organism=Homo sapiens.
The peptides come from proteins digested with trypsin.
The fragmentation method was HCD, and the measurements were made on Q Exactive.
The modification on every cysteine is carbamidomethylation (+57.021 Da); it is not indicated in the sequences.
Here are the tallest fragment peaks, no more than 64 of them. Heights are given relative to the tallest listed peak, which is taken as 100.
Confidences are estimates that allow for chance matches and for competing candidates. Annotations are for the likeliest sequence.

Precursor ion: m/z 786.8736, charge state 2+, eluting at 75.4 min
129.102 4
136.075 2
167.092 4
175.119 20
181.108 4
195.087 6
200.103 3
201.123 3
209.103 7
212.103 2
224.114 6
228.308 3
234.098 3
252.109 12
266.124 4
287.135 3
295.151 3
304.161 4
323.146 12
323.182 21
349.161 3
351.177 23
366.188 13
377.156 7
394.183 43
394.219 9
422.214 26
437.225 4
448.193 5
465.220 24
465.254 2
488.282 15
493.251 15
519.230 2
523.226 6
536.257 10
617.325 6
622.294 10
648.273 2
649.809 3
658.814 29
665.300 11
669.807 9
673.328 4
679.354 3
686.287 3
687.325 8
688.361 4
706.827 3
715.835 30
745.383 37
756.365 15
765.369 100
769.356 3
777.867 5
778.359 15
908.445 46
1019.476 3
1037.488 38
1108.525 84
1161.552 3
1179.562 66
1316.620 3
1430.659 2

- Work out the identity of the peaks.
  y1 (175.12), y2 (304.16), y4 (488.28), y5 (617.33), y6 (688.36), y7 (745.38), y8 (908.45), y9 (1037.49), y10 (1108.53), y11 (1179.56), y12 (1316.62), y12++ (658.81), y13++ (687.33), y14 (1430.66), y14++ (715.84), b2 (200.10), b4 (394.18), b5 (465.22), b6 (536.26), b7 (665.30), y2-NH3 (287.14), y9-H2O (1019.48), y11-H2O (1161.55), y12-H2O++ (649.81), y14-H2O++ (706.83), a4 (366.19), a5 (437.23), precursor-H2O++ (777.87), precursor-NH3++ (778.36), internal GH-CO (167.09), internal HA-CO (181.11), internal GH (195.09), internal HA (209.10), internal GGH (252.11), internal GHA (266.12), internal GGHA (323.15), imm Y (136.08)

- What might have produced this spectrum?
  [Carbamyl]-VGGHAAEYGAEALER, high

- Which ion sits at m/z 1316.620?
  m/z 1316.620 is assigned as y12, that is, the last 12 residues (HAAEYGAEALER), charge 1+.

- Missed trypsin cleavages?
  No site was missed.

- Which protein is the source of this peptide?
  Hemoglobin subunit alpha (HBA, P01966, Bos taurus), residues 18 to 32.